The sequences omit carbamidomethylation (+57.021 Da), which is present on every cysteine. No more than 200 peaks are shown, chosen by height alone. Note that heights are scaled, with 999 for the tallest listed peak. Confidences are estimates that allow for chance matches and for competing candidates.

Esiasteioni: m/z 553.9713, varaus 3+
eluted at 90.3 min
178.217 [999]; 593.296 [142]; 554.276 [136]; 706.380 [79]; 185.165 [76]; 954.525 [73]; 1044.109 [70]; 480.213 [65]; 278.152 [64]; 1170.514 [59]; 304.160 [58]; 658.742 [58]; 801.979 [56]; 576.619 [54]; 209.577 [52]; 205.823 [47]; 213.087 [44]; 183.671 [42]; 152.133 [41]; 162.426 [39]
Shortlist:
#1 VLK(gg)QLEELLSDMK 90%
Molecular formula: C72H126N18O24S
Precursor mass error: +0.5 ppm
Cleavages seen: 4 of 12
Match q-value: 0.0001
Protein's organism: Homo sapiens
Observed mass: 1658.892 Da
Annotated peaks:
mz,ion
185.165,a2
278.152,y2
480.213,y4
593.296,y5
706.380,y6
954.525,b7

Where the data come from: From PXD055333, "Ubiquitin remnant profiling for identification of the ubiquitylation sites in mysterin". The origin of the sample is Homo sapiens. Proteins were cut into peptides with trypsin. Run on Orbitrap Fusion Lumos, fragmented with HCD.